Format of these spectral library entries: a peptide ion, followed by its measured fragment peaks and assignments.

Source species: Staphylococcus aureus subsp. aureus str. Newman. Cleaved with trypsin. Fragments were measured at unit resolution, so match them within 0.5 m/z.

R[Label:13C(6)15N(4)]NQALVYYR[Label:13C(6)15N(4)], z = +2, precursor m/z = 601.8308
185.15 3 "y1" / 187.14 2 / 209.07 1 / 215.07 2 / 263.14 1 "b2-H2O" / 299.11 2 / 330.27 3 "y2-H2O" / 346.23 1 / 348.13 1 / 366.92 1 /
438.33 1 / 452.25 2 / 485.85 13 / 493.21 6 "y3-H2O" / 494.60 12 / 495.26 2 / 514.32 2 / 557.40 6 / 566.09 4 / 571.07 14 /
573.13 25 / 579.67 7 / 583.33 34 / 584.42 14 / 592.89 100 "prec-H2O++" / 664.51 4 "a6" / 665.52 1 / 674.27 2 / 691.49 1 / 692.42 9 "b6" /
693.42 2 "b6 13C" / 723.42 2 "y5" / 724.54 1 "y5 13C" / 746.46 4 / 747.46 1 / 751.52 3 / 794.43 4 "y6" / 795.53 2 "y6 13C" / 827.60 2 / 837.50 2 "b7-H2O" /
855.50 9 "b7" / 856.55 4 "b7 13C" / 857.62 2 / 875.54 4 / 922.54 3 "y7" / 923.59 1 "y7 13C" / 970.53 2 / 973.67 2 / 988.70 4 / 990.59 4 "a8" /
991.61 4 / 1018.56 8 "b8" / 1019.55 4 / 1036.67 8 "y8" / 1037.62 4 "y8 13C" / 1139.78 3
Probability correct: 99%

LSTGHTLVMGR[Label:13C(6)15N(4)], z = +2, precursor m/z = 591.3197
185.06 1 / 227.14 1 / 234.15 2 / 242.11 2 / 252.20 3 / 278.15 4 / 284.20 2 / 330.24 3 / 331.25 2 / 332.21 2 /
341.29 1 / 342.23 2 / 349.22 2 / 373.16 6 "y3" / 403.34 5 / 412.25 7 "y7++" / 417.26 4 / 431.62 6 / 445.27 6 / 456.22 6 /
472.17 11 "y4" / 482.12 15 / 491.16 18 "y9++" / 496.31 9 "b5" / 534.71 14 "y10++" / 538.73 8 / 564.49 8 / 573.32 42 / 578.97 7 / 582.29 100 "prec-H2O++" /
585.45 7 "y5" / 628.34 3 / 665.62 6 / 666.31 3 / 669.38 4 "y6-NH3" / 686.41 19 "y6" / 692.46 4 "b7-H2O" / 699.25 7 / 710.47 3 "b7" / 722.21 3 /
725.49 3 / 757.76 4 / 760.44 2 / 791.27 3 / 809.53 4 "b8" / 812.55 7 / 813.59 2 / 823.55 5 "y7" / 832.44 6 / 833.51 3 /
880.59 6 "y8" / 893.57 3 / 939.31 1 / 940.63 2 / 948.60 1 / 960.42 1 / 981.48 5 "y9" / 991.66 2 / 1017.58 2 / 1026.63 1
Probability correct: 99%